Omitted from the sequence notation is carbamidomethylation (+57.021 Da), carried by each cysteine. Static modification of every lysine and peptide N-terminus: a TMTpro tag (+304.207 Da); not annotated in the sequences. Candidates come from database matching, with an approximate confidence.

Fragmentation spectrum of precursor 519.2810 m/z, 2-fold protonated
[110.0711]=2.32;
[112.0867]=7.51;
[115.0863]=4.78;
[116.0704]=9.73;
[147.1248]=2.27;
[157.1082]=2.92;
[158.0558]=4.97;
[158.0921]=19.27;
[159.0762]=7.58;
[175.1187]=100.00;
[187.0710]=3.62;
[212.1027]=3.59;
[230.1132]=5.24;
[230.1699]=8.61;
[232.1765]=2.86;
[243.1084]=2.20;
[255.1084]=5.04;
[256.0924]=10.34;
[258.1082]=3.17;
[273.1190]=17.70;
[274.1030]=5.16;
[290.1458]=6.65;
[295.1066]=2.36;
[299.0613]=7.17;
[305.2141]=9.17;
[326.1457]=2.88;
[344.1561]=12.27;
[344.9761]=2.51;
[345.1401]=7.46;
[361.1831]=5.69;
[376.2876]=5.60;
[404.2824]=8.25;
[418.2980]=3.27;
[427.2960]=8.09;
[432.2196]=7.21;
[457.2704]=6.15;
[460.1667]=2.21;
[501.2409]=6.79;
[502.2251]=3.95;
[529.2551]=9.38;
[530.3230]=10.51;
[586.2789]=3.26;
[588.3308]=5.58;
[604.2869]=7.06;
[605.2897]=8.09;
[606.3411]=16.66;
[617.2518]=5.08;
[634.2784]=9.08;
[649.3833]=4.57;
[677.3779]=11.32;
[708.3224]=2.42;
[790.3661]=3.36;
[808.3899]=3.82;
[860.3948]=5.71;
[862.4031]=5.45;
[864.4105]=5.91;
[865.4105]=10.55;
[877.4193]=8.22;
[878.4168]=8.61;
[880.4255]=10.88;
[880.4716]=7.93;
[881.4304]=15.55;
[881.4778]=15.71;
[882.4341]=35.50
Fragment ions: y1 = 175.1187, y2 = 290.1458, y3 = 361.1831, y4 = 432.2196, y6 = 634.2784, b1 = 404.2824, b3 = 606.3411, b4 = 677.3779, y1-18 = 157.1082, y1-17 = 158.0921, y2-17 = 273.1190, y3-17 = 344.1561, y5-18 = 501.2409, y5-17 = 502.2251, y6-17 = 617.2518, b3-18 = 588.3308, a1 = 376.2876, a4 = 649.3833, SA internal = 159.0762, AD internal = 187.0710, SAA-18 internal = 212.1027, SAA internal = 230.1132, DSA-18 internal = 256.0924, AAD internal = 258.1082, DSA internal = 274.1030, DSAA internal = 345.1401, immonium R-17 = 112.0867, tag ion = 305.2141
Possible sequences:
1. VDSAADR | almost certain, 99%
Precursor mass error: +0.1 ppm; Cleavages seen: 5 of 6; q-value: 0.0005; Source protein: U3 small nucleolar RNA-interacting protein 2 (Rrp9, Q91WM3); Location: 30-36; Order not fixed by the main ion series: D2-S3

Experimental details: The sample was sourced from Mus musculus. The peptides result from digestion with trypsin. For these measurements the instrument was Orbitrap Fusion Lumos.